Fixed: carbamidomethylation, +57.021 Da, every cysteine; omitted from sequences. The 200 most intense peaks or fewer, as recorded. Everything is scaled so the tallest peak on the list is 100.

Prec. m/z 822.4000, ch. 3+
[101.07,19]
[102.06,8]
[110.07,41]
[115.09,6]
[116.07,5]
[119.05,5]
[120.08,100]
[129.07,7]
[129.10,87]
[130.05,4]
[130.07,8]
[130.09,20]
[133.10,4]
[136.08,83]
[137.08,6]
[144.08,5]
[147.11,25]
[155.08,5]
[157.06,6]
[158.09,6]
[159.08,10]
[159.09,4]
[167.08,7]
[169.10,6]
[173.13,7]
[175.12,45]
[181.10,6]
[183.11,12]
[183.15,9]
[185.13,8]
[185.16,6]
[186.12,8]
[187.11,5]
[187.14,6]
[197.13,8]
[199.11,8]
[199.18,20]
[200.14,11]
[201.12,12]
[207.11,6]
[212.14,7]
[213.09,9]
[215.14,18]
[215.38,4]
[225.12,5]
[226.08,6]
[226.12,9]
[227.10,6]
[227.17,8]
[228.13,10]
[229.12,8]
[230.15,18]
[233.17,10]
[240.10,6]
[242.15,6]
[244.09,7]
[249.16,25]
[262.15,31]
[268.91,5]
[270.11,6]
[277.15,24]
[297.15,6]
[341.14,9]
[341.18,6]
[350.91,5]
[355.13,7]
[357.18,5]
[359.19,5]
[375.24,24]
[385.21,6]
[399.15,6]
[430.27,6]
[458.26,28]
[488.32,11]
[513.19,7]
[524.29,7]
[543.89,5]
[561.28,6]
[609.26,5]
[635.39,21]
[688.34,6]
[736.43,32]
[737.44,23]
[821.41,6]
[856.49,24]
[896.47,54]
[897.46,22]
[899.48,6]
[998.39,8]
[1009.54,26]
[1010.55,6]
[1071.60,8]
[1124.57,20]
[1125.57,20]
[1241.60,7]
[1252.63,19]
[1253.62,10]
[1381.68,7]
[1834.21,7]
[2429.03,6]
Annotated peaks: y1+ +R (175.12) | y2+ +S (262.15) | y3+ +I (375.24) | y4+ +L (488.32) | y5+ +F (635.39) | y6+ +T (736.43) | y7+ +C (896.47) | y8+ +L (1009.54) | y10+ +QD (1252.63) | y11+ +E (1381.68) | b2+ +TK (230.15) | b3+ +E (359.19) | b4+ +V (458.26) | y1-NH3+ (158.09) | b2-H2O+ (212.14) | b3-H2O+ (341.18) | internal PDG (270.11) | internal QDL (357.18) | internal PDGE (399.15) | immonium Q (101.07) | immonium E (102.06) | immonium F (120.08) | y6+ iso1 (737.44) | y8+ iso1 (1010.55) | y10+ iso1 (1253.62)
Shortlist:
#1 TKEVPDGEN[+0.9840]LEQDLCTFLISR (0.95)
Elemental formula: C105H169N27O39S; Error: -0.4 ppm; From protein: Phosphatidylinositol 3-kinase catalytic subunit type 3 (PIK3C3, Q8NEB9); Organism: Homo sapiens; Residues whose order the peaks leave open: T1-K2, P5-L10, Q12-D13

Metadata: Sample organism: Homo sapiens. Conditions of this sample: strain: HUVEC (primary human umbilical vein endothelial cells); material: endothelial cells; treatment: interleukin 1-beta; extract: nuclear protein fraction; method: label-free DDA, Q Exactive. Digested with trypsin. Fragmentation was carried out by HCD.